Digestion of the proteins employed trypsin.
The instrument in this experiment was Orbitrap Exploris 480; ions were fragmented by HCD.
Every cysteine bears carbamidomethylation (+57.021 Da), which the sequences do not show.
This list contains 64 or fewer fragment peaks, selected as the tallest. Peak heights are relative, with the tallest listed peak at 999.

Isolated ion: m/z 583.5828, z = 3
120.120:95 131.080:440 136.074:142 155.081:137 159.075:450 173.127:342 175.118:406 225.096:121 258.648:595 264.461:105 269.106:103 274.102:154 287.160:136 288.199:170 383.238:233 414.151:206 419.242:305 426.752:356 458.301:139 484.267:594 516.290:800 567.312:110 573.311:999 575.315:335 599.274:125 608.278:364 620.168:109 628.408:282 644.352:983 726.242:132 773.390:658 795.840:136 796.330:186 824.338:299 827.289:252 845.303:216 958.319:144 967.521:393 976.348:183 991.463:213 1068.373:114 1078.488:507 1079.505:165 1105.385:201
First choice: TGDEMHTGM[Oxidation]EAGPMLR
Estimated confidence: moderate, 70%
Competing matches: TGDEM[Oxidation]HTGMEAGPMLR (very low, 25%)
Fragment ions (top candidate):
- 175.118: y1
- 288.199: y2
- 419.242: y3
- 516.290: y4
- 258.648: y4 2+
- 573.311: y5
- 287.160: y5 2+
- 644.352: y6
- 773.390: y7
- 1078.488: y10
- 608.278: y11 2+
- 795.840: y14 2+
- 824.338: y15 2+
- 159.075: b2
- 274.102: b3
- 976.348: b9
- 1105.385: b10
- 599.274: y11-H2O 2+
- 958.319: b9-H2O
- 131.080: a2
- 155.081: int GP
- 269.106: int MH